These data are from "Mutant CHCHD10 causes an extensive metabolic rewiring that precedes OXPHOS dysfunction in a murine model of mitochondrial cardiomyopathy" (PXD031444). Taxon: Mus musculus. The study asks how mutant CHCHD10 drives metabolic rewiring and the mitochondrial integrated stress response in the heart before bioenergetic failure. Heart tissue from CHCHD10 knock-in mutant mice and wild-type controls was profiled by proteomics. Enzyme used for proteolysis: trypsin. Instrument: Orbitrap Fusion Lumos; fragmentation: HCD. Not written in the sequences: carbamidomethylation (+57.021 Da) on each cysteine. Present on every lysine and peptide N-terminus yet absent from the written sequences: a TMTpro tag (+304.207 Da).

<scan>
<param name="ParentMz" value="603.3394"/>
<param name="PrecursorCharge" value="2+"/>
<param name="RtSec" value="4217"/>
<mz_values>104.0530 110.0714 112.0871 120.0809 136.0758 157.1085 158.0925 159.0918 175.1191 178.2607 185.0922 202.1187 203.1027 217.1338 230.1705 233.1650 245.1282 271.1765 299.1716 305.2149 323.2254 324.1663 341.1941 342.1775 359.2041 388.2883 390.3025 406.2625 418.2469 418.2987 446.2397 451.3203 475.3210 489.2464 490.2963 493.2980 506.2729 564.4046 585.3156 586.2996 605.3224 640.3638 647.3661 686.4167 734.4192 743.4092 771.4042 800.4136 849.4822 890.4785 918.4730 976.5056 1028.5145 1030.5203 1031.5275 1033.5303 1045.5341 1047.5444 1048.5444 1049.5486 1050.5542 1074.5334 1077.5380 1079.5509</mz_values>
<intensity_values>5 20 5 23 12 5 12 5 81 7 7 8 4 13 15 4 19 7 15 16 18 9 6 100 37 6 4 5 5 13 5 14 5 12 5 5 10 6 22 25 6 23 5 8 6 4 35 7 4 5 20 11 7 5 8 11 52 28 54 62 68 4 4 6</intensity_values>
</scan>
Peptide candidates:
1) TSFMFLR: confident, 99%
PTMs: only the fixed ones | Calculated monoisotopic mass: 1204.6599 Da | Bond coverage: 6 of 6 | Source protein: [Pyruvate dehydrogenase (acetyl-transferring)] kinase isozyme 1, mitochondrial (Pdk1, Q8BFP9) | Protein positions: 74-80 | Precursor neutral mass: 1204.664 Da | Order not shown by the fragments: none
Peak assignments:
104.0530  immonium M
112.0871  immonium R-NH3
120.0809  immonium F
157.1085  y1-H2O
158.0925  y1-NH3
175.1191  y1
271.1765  y2-NH3
305.2149  whole tag
406.2625  b1
418.2469  y3-NH3
493.2980  b2
640.3638  b3
743.4092  a4
771.4042  b4
800.4136  y6
890.4785  a5
918.4730  b5